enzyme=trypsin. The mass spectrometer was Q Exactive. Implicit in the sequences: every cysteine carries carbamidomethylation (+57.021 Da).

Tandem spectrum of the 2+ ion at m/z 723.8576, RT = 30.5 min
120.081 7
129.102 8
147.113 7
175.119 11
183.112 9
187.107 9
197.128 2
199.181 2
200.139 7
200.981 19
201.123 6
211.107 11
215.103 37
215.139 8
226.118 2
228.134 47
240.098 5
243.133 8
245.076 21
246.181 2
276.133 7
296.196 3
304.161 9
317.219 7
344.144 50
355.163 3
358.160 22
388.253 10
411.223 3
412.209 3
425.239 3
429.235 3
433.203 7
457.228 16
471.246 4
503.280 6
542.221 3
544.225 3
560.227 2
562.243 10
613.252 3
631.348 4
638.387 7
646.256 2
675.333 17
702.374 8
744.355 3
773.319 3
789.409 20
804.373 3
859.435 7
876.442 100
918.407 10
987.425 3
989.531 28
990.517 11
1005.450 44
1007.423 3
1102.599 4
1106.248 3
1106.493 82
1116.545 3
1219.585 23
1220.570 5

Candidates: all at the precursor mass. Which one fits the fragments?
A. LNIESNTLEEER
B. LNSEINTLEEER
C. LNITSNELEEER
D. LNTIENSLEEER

(C)
Matched b and y ion counts: 8 for A, 7 for B, 11 for C and 8 for D.

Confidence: very high, 99%
Assignments: 175.119 -> y(1)+, 200.139 -> a(2)+, 211.107 -> b(2)-NH3+, 228.134 -> b(2)+, 304.161 -> y(2)+, 425.239 -> b(4)-NH3+, 433.203 -> y(3)+, 562.243 -> y(4)+, 675.333 -> y(5)+, 804.373 -> y(6)+, 918.407 -> y(7)+, 987.425 -> y(8)-H2O+, 1005.450 -> y(8)+, 1106.493 -> y(9)+, 1219.585 -> y(10)+
Probable co-eluting peptide: VDELISSAQDAAVK, charge 2, m/z 723.38; its peaks: 147.113 -> y(1)+, 215.103 -> b(2)+, 246.181 -> y(2)+, 317.219 -> y(3)+, 344.144 -> b(3)+, 388.253 -> y(4)+, 457.228 -> b(4)+, 503.280 -> y(5)+, 702.374 -> y(7)+, 789.409 -> y(8)+, 876.442 -> y(9)+, 989.531 -> y(10)+